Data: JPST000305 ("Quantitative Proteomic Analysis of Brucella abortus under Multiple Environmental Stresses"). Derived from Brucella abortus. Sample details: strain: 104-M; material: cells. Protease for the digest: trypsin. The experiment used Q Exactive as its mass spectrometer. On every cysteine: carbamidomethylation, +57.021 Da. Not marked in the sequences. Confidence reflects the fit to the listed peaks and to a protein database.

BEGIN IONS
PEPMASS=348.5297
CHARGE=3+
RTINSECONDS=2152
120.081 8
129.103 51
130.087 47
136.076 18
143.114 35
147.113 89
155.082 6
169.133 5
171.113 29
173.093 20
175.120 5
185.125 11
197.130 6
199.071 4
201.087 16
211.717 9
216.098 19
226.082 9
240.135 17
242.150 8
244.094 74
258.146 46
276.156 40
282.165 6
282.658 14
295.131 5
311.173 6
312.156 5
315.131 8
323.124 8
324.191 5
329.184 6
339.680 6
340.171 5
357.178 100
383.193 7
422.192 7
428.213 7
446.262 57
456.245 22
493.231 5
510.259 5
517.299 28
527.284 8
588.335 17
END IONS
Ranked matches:
* NELVAAVAEK | 0.99
Elemental formula: C45H78N12O16
Theoretical neutral mass: 1042.5659 Da
Share of listed intensity explained: 76%
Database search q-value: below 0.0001
Source protein: DNA-binding protein HU (BruAb1_1111, Q57D32)
Residues: 4-13
Measured neutral mass: 1042.567 Da
Order not fixed by the main ion series: N1-E2, V7-A8
Matched peaks: 147.11: y1 +K | 276.16: y2 +E | 446.26: y4 +VA | 517.30: y5 +A | 588.34: y6 +A | 244.09: b2 +NE | 357.18: b3 +L | 456.25: b4 +V | 527.28: b5 +A | 129.10: y1-H2O | 130.09: y1-NH3 | 258.15: y2-H2O | 226.08: b2-H2O | 510.26: b5-NH3 | 216.10: a2 | 329.18: a3 | 171.11: VA internal | 173.09: AE-CO internal | 201.09: AE internal | 242.15: VAA internal